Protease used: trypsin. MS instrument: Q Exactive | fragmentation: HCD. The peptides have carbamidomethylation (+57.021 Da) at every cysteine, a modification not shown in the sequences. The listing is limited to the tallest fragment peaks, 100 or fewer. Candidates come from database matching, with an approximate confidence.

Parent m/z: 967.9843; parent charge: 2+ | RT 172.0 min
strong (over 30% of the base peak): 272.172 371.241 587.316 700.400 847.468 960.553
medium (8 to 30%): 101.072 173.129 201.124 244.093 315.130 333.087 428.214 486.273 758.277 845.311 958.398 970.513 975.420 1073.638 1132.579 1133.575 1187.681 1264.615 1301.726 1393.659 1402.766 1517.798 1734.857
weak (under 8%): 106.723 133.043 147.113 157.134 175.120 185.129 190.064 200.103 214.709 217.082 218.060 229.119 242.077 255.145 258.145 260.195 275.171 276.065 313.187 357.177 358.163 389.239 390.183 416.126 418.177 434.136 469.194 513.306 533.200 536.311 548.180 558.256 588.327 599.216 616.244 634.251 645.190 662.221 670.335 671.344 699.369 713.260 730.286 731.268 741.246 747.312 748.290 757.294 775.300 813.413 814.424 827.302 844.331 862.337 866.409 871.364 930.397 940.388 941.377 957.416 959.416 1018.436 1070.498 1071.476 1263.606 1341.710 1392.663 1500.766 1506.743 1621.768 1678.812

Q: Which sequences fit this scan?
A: SIGCDTNNILFLTDVPR [99%]

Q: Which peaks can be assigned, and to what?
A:
133.043	C(cam) immonium
173.129	a2+
175.120	y1+
190.064	GC-CO internal
201.124	b2+
217.082	DT internal
218.060	GC internal
255.145	y2-NH3+
258.145	b3+
272.172	y2+
276.065	CD internal
333.087	GCD internal
371.241	y3+
390.183	a4+
418.177	b4+
434.136	GCDT internal
486.273	y4+
533.200	b5+
587.316	y5+
616.244	b6-H2O+
634.251	b6+
700.400	y6+
730.286	b7-H2O+
731.268	b7-NH3+
748.290	b7+
844.331	b8-H2O+
845.311	b8-NH3+
847.468	y7+
862.337	b8+
957.416	b9-H2O+
958.398	b9-NH3+
960.553	y8+
975.420	b9+
1070.498	b10-H2O+
1071.476	b10-NH3+
1073.638	y9+
1187.681	y10+
1301.726	y11+
1402.766	y12+
1500.766	y13-NH3+
1517.798	y13+
1734.857	y15+